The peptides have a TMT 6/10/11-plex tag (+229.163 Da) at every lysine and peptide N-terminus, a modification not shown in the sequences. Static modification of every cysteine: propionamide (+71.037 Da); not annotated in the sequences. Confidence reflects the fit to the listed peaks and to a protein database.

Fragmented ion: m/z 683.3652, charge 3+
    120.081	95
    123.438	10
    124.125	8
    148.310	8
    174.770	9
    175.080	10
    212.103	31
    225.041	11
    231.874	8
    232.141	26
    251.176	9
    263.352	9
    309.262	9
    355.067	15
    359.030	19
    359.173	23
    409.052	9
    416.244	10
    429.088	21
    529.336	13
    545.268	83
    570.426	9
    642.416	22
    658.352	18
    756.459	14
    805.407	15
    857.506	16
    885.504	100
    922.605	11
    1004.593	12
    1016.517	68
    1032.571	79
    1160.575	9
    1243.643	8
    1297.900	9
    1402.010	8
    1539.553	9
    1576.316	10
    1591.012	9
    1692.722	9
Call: WLLNEFPNFIPTDGR (prob. 99%)
Elemental formula: C94[13C]4H143N22[15N]O25; Calculated mass: 2047.0730 Da; Error: +0.4 ppm; Intensity explained: 69%; From protein: Contactin-2 (Cntn2, Q61330); Protein positions: 170-184; Observed mass: 2047.074 Da; Residues the ladder does not order: P7-F9, P11-D13, G14-R15
Ion assignments:
    120.081	95 <imm(F)>
    123.438	10 <unknown>
    124.125	8 <unknown>
    148.310	8 <unknown>
    174.770	9 <unknown>
    175.080	10 <unknown>
    212.103	31 <PN internal>
    225.041	11 <unknown>
    231.874	8 <unknown>
    232.141	26 <y2>
    251.176	9 <unknown>
    263.352	9 <unknown>
    309.262	9 <unknown>
    355.067	15 <unknown>
    359.030	19 <unknown>
    359.173	23 <FPN internal>
    409.052	9 <unknown>
    416.244	10 <b1>
    429.088	21 <unknown>
    529.336	13 <b2>
    545.268	83 <y5>
    570.426	9 <unknown>
    642.416	22 <b3>
    658.352	18 <y6>
    756.459	14 <b4>
    805.407	15 <unknown>
    857.506	16 <a5>
    885.504	100 <b5>
    922.605	11 <unknown>
    1004.593	12 <unknown>
    1016.517	68 <y9>
    1032.571	79 <b6>
    1160.575	9 <unknown>
    1243.643	8 <unknown>
    1297.900	9 <unknown>
    1402.010	8 <unknown>
    1539.553	9 <unknown>
    1576.316	10 <unknown>
    1591.012	9 <unknown>
    1692.722	9 <unknown>

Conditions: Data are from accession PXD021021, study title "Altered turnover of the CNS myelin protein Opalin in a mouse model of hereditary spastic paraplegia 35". Sample from Mus musculus. Conditions of this sample: material: brain myelin; mixed conditions: wild type and FA2H knockout at 6, 13 and 17 months. The peptides come from proteins digested with trypsin. Measured on LTQ Orbitrap Velos. Fragment m/z values are singly charged equivalents where a charge could be assigned, and as recorded otherwise.